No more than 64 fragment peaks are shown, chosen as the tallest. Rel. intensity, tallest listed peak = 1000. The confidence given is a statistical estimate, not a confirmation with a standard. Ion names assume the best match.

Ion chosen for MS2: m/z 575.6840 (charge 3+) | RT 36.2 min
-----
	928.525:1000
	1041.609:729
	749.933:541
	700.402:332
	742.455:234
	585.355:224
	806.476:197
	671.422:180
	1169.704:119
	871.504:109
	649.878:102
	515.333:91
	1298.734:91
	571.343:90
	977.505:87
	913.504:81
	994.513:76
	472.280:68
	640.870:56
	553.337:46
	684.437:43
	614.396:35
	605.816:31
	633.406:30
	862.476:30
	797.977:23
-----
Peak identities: 515.33 (y(4)) | 614.40 (y(5) +V) | 671.42 (y(6) +G) | 742.46 (y(7) +A) | 871.50 (y(8) +E) | 928.53 (y(9) +G) | 1041.61 (y(10) +L) | 1169.70 (y(11) +K) | 585.36 (y(11)^2) | 1298.73 (y(12) +E) | 649.88 (y(12)^2) | 700.40 (y(13)^2 +T) | 749.93 (y(14)^2 +V) | 806.48 (y(15)^2 +L) | 684.44 (b(6)) | 640.87 (y(12)-H2O^2) | 472.28 (int. TEKL)
Proposed sequence: ILVTEKLGEAGVNLLR, probability 99%
Calculated monoisotopic mass: 1724.0196 Da
Mass error: +6.1 ppm
Cleavages seen: 12 of 15
Species: Arabidopsis thaliana
Further peaks fit a co-eluting peptide: IITHPNFNGNTLDNDIM[Oxidation]LIK (4+, m/z 575.55): 633.41 (y(5)) | 862.48 (y(7)) | 977.51 (y(8)) | 994.51 (b(9))

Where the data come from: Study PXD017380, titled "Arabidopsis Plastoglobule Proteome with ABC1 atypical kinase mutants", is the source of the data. Sample organism: Arabidopsis thaliana. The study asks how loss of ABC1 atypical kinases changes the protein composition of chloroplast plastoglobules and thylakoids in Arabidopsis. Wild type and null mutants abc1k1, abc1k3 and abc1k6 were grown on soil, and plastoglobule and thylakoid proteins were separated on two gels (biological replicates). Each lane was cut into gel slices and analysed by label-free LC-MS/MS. Thylakoids pelleted from leaf homogenate; plastoglobules released by sonication and floated on sucrose, lyophilized; SDS-PAGE, lanes cut into 7 or 9 slices, in-gel trypsin digestion; label-free nano-LC-MS/MS on Q Exactive. Experimental condition: strain: Col-0; time: 2.5 weeks growth; medium: soil, 16 hour photoperiod. Proteins were digested with trypsin. MS used: Q Exactive.